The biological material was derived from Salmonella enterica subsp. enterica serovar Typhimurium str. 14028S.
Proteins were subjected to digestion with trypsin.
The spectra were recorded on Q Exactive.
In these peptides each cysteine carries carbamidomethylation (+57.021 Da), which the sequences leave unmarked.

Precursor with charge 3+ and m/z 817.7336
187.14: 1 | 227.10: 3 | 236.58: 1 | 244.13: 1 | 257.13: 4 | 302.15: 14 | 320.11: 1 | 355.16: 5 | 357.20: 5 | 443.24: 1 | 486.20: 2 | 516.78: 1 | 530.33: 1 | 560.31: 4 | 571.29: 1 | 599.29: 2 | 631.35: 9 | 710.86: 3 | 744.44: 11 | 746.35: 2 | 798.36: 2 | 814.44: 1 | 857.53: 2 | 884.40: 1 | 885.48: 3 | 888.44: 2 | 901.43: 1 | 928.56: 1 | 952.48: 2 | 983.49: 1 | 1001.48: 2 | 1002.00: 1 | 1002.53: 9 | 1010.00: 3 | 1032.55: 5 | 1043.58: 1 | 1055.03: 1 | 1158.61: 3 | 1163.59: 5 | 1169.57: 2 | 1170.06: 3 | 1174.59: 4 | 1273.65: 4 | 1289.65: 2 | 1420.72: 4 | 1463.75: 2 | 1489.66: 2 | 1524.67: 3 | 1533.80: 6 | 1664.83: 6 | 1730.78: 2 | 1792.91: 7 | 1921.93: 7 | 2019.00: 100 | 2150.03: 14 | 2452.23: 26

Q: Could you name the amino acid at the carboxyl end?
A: K, lysine.

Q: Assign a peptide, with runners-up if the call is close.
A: LGMMPEQMLFVGDSRNDIQAAK - confident, 99%

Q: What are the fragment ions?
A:
- y5, 530.33
- y9, 1002.53
- y11, 1174.59
- y12, 1273.65
- y13, 1420.72
- y13^2, 710.86
- y14, 1533.80
- y15, 1664.83
- y16, 1792.91
- y17, 1921.93
- y18, 2019.00
- y18^2, 1010.00
- y19, 2150.03
- y21^2, 1169.57
- b3, 302.15
- y16-NH3^2, 888.44
- y17-H2O^2, 952.48
- y18-NH3^2, 1001.48
- PE internal, 227.10
- GMM internal, 320.11
- PEQ internal, 355.16
- MPEQ internal, 486.20
- PEQML internal, 599.29
- PEQMLF internal, 746.35
Probably mixed in: TLESGRAVAFMMDDALLAGERAK [z=3] - y5 560.31, y6 631.35, y7 744.44, b8 814.44, b9 885.48, y9 928.56, b10 1032.55, y10 1043.58, y11 1158.61, b11 1163.59, y12 1289.65, b14 1524.67